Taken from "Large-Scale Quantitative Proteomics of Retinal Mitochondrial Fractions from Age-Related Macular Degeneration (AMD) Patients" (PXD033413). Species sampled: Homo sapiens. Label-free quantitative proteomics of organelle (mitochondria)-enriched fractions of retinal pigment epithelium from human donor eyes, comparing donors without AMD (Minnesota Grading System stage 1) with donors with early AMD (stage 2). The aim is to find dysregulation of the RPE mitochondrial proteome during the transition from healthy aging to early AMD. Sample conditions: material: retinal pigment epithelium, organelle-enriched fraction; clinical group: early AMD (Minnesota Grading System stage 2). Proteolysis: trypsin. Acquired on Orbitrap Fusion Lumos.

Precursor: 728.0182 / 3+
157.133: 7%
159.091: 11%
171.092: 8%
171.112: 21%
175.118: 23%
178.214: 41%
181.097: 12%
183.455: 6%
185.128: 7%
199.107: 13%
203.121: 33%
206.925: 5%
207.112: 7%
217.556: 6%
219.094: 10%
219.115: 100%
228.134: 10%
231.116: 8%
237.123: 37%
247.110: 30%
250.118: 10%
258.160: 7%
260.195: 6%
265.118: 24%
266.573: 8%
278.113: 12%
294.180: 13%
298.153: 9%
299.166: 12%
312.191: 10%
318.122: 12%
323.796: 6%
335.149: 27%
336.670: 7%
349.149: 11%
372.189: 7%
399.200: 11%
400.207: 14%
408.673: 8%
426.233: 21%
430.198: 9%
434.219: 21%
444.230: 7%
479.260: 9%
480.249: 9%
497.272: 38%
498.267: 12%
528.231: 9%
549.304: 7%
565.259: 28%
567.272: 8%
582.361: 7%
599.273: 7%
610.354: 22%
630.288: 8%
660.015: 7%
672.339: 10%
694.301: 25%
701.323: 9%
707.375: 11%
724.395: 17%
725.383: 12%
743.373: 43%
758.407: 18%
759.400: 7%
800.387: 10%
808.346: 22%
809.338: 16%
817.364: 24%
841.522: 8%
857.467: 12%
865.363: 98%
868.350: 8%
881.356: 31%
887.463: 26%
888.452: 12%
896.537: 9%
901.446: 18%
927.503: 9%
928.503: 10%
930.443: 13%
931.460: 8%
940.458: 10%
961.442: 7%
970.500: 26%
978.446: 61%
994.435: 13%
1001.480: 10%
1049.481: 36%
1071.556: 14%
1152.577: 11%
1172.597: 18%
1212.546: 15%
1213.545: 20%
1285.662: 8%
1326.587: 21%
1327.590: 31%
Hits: {"M[Oxidation]VPTINAINYALGNEMVC[Carbamidomethyl]R": "99%"}
Molecular formula: C92H152N26O29S3; Calculated monoisotopic mass: 2181.0381 Da; Error: -2.4 ppm; Species: Homo sapiens; Order taken from the database: M1-V2, P3-N6
Peaks accounted for: 175.118 (y1), 335.149 (y2), 434.219 (y3), 565.259 (y4), 694.301 (y5), 808.346 (y6), 865.363 (y7), 978.446 (y8), 1049.481 (y9), 1212.546 (y10), 1326.587 (y11), 247.110 (b2), 672.339 (b6), 743.373 (b7), 970.500 (b9), 318.122 (y2-NH3), 219.115 (a2), 294.180 (internal PTI-H2O), 312.191 (internal PTI), 349.149 (internal NYA), 426.233 (internal PTIN), 497.272 (internal PTINA), 610.354 (internal PTINAI), 1213.545 (y10 M+1), 1327.590 (y11 M+1)